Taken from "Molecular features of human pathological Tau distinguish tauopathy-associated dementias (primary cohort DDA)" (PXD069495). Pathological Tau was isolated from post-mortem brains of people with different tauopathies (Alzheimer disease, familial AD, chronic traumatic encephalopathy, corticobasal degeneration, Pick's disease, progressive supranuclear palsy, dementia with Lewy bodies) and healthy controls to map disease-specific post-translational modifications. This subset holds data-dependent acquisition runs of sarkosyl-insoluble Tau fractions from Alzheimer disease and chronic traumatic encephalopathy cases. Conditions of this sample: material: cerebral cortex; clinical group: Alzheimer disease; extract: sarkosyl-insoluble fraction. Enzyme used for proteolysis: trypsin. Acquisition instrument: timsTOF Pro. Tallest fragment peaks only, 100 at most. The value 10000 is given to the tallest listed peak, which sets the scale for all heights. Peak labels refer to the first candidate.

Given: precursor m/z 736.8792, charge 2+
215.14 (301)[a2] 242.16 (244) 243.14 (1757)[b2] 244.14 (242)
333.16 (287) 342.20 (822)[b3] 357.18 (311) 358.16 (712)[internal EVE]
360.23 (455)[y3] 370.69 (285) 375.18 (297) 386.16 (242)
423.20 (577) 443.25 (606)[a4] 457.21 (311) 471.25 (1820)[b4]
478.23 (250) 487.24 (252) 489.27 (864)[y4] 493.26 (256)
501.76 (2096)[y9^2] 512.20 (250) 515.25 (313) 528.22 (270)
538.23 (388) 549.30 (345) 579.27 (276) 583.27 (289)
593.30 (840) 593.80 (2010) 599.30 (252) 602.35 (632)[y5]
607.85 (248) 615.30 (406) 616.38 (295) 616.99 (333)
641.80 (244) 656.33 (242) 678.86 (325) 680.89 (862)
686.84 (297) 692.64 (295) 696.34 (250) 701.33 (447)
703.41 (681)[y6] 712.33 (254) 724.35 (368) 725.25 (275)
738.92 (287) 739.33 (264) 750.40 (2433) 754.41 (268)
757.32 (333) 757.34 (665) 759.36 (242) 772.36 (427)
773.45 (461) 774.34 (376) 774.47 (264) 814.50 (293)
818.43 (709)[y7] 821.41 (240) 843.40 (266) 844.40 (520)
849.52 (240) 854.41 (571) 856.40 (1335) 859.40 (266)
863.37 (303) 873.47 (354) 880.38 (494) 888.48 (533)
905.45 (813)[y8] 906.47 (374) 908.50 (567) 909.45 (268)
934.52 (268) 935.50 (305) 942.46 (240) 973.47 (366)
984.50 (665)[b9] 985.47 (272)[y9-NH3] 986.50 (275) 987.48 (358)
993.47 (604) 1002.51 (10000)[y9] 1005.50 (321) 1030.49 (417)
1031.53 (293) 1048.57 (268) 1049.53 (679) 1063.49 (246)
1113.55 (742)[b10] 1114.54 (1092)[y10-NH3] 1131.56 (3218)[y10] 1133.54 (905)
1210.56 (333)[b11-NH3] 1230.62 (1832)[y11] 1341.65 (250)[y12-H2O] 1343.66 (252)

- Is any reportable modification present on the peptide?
  The answer is no.

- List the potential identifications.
  #1 LEVEPSDTIENVK [near certain, 99%]

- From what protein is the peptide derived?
  Ubiquitin-ribosomal protein eL40 fusion protein (UBA52, P62987), residues 15 to 27; number of other genes with the same peptide: 3.